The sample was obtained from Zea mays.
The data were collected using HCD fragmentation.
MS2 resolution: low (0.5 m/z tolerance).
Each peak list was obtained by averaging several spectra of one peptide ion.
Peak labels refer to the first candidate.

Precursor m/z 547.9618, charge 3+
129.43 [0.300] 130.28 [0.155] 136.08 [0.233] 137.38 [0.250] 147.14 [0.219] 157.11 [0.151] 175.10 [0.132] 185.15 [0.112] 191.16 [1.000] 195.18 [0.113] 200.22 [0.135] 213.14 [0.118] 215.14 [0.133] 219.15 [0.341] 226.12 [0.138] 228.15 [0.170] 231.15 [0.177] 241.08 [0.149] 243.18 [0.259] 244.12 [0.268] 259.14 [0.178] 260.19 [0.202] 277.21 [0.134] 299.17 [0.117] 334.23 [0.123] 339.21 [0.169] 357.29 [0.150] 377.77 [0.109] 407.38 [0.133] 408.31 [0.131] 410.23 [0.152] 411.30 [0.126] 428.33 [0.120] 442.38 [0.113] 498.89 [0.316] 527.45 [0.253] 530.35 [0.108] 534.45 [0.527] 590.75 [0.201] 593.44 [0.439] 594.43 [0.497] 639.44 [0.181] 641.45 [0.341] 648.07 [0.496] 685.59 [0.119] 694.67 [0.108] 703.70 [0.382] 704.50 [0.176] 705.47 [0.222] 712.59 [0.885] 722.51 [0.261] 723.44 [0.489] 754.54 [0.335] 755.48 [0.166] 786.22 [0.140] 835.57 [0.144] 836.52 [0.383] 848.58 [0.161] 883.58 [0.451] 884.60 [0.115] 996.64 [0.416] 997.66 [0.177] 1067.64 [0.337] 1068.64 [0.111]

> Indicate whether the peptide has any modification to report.
None.

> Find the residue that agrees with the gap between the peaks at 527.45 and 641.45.
The gap comes to 114.00. The residue that fits is asparagine (N), residue mass 114.04.

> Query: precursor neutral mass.
Neutral mass = 3 × (m/z − 1.00728) = 1640.864 Da.

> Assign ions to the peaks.
147.14 y1+ | 191.16 a2+ | 219.15 b2+ | 377.77 y6++ | 442.38 y7++ | 498.89 y8++ | 527.45 y4+ | 534.45 y9++ | 641.45 y5+ | 648.07 y11++ | 712.59 y12++ | 754.54 y6+ | 755.48 y6+ M+1 | 786.22 y13++ | 883.58 y7+ | 884.60 y7+ M+1 | 996.64 y8+ | 997.66 y8+ M+1 | 1067.64 y9+ | 1068.64 y9+ M+1

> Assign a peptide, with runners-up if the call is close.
{"AFENLALEINSHRK": 0.99}

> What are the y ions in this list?
y1, y4, y5, y6, y7, y8, y9, y11, y12 and y13.

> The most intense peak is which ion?
What appears at m/z 191.16 is a2+, namely the first 2 residues (AF), charge 1+, minus CO.

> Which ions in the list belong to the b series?
b2.

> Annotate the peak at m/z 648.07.
At m/z 648.07: y11++, corresponding to the last 11 residues (NLALEINSHRK), charge 2+.